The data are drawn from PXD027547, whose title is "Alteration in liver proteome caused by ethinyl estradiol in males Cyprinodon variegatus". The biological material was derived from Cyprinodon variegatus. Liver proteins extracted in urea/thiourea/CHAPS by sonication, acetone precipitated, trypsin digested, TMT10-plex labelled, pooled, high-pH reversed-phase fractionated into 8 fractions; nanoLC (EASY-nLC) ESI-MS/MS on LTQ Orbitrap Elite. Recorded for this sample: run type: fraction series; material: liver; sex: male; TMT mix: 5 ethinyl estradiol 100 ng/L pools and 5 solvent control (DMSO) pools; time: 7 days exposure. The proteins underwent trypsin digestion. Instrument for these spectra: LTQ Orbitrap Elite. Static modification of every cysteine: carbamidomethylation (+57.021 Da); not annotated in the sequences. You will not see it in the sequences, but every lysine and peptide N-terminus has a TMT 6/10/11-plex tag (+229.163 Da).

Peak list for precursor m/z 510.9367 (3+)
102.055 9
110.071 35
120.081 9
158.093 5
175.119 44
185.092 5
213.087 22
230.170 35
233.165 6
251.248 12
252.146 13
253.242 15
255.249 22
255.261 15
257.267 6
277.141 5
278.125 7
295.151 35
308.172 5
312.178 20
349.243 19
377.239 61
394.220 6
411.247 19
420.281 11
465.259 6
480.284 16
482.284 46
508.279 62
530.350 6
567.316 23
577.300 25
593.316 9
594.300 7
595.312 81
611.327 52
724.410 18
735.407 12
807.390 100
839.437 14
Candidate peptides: {"FMSPDIEAVHR": "99%"}
Elemental formula: C65[13C]4H108N17[15N]O19S
Calculated mass: 1529.7863 Da
Error: +1.3 ppm
Bond coverage: 10 of 10
Taxon: Cyprinodon variegatus
Measured neutral mass: 1529.788 Da
Peak annotations: 175.119 is y1 +R, 312.178 is y2 +H, 411.247 is y3 +V, 482.284 is y4 +A, 611.327 is y5 +E, 724.410 is y6 +I, 839.437 is y7 +D, 377.239 is b1 +F, 508.279 is b2 +M, 595.312 is b3 +S, 807.390 is b5 +PD, 158.093 is y1-NH3, 295.151 is y2-NH3, 394.220 is y3-NH3, 465.259 is y4-NH3, 593.316 is y5-H2O, 594.300 is y5-NH3, 577.300 is b3-H2O, 349.243 is a1, 480.284 is a2, 567.316 is a3, 185.092 is int SP, 213.087 is int PD, 308.172 is int AVH, 102.055 is imm. E, 110.071 is imm. H, 120.081 is imm. F, 230.170 is tag ion